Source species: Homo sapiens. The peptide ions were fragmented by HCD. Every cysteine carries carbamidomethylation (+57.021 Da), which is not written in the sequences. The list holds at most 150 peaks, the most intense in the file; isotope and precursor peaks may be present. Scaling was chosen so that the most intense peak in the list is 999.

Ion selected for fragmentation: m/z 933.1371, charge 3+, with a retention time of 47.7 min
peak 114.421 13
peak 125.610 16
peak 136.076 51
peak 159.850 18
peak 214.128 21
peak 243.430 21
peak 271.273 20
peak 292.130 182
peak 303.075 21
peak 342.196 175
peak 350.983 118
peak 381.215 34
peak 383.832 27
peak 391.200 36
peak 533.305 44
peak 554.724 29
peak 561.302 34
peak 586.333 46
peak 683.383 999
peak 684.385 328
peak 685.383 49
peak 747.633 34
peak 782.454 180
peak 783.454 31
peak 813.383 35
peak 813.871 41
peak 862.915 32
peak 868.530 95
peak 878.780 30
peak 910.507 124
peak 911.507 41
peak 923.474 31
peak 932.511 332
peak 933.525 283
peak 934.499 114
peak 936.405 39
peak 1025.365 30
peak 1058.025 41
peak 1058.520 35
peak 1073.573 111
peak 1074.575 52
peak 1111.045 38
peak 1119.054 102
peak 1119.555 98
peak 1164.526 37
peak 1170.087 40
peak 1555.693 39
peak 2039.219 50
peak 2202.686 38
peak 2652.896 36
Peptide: GIYQVPTGHGTQEQEVYQVPPSVQR - 90%
Modifications: none
Elemental formula: C123H189N35O40
Theoretical neutral mass: 2796.3831 Da
Precursor error: +2.3 ppm
Cleavages seen: 7 of 24
Species: Homo sapiens
Residues the ladder does not order: G1-V5, P6-E15, P21-R25
Fragment annotation:
m/z 586.333: y5
m/z 683.383: y6
m/z 342.196: y6++
m/z 782.454: y7
m/z 910.507: y8
m/z 1073.573: y9
m/z 1119.054: y20++
m/z 561.302: b5
m/z 813.383: b15++
m/z 862.915: b16++
m/z 1058.025: b19++
m/z 292.130: internal YQ
m/z 381.215: internal VPPS
m/z 391.200: internal YQV
m/z 136.076: imm. Y
m/z 684.385: y6 13C
m/z 685.383: y6 13C2
m/z 783.454: y7 13C
m/z 911.507: y8 13C
m/z 1058.520: b19++ 13C
m/z 1074.575: y9 13C
m/z 1119.555: y20++ 13C